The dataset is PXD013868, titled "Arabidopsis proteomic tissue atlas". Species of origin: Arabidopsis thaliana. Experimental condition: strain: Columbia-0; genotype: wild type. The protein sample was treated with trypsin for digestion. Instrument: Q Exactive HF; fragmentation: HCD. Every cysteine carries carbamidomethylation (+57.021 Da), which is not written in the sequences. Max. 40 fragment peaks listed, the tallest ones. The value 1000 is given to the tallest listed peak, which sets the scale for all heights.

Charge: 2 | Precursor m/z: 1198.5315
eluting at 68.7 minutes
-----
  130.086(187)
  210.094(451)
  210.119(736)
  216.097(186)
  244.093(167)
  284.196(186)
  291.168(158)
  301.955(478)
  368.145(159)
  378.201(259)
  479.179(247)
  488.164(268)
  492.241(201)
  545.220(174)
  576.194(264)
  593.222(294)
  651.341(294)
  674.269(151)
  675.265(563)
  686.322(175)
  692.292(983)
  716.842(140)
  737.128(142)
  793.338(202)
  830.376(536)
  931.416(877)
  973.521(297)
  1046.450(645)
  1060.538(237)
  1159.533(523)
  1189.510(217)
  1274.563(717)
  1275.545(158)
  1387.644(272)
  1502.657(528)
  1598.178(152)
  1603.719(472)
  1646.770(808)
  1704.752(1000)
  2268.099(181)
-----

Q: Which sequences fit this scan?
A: FDDTNVTTDLDLDTGSGHNSGSK (0.99)

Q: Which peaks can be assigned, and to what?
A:
y1-17 130.086
internal-TN 216.097
y3 291.168
y4 378.201
b4 479.179
y5 492.241
b5-17 576.194
b5 593.222
b6-17 675.265
y7 686.322
b6 692.292
b7 793.338
y9 830.376
y10 931.416
y11 1046.450
y12 1159.533
precursor-18^2 1189.510
y13 1274.563
y14 1387.644
y15 1502.657
y16 1603.719
y17 1704.752

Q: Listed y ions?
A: y3, y4, y5, y7, y9, y10, y11, y12, y13, y14, y15, y16 and y17.

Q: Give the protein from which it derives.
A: (thale cress) hypothetical protein (AT9943_LOCUS13433, A0A7G2ET83), residues 258 to 280; the same sequence is also encoded elsewhere (other genes: 5).

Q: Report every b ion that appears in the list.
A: b4, b5, b6 and b7.